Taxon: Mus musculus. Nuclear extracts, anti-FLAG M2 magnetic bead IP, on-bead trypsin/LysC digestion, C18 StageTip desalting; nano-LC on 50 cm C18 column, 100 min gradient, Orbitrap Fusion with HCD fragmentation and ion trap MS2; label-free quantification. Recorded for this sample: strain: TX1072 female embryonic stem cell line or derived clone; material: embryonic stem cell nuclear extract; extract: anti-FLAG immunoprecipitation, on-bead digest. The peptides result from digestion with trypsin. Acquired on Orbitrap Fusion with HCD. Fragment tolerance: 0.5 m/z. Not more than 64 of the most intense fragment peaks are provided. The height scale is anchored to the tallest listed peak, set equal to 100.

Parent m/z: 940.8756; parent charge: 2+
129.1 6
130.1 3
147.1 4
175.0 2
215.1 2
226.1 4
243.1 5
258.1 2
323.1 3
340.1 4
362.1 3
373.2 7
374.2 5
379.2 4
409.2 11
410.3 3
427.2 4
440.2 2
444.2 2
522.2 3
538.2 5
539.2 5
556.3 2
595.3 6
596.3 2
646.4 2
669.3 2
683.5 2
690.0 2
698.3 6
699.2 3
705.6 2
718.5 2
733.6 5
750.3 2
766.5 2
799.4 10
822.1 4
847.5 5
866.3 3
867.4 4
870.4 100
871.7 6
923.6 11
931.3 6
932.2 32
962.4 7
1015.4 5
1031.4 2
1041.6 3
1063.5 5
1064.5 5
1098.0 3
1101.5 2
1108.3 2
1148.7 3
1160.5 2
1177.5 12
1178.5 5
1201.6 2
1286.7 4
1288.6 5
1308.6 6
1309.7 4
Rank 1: QNNSEMNTYTCGEFDK, probability 99%
Modified residues: none | Monoisotopic mass: 1879.7353 Da | Mass error: +0.7 ppm | Residues whose order the peaks leave open: Q1-N2, N3-S4, F14-D15
Explained peaks: 147.1 y1, 409.2 y3, 538.2 y4, 595.3 y5, 698.3 y6, 799.4 y7, 962.4 y8, 1063.5 y9, 1177.5 y10, 1308.6 y11, 243.1 b2, 444.2 b4, 129.1 y1-H2O, 1160.5 y10-NH3, 226.1 b2-NH3, 340.1 b3-NH3, 427.2 b4-NH3, 556.3 b5-NH3, 215.1 a2, 932.2 parent-H2O++, 410.3 y3 iso1, 596.3 y5 iso1, 699.2 y6 iso1, 1178.5 y10 iso1, 1309.7 y11 iso1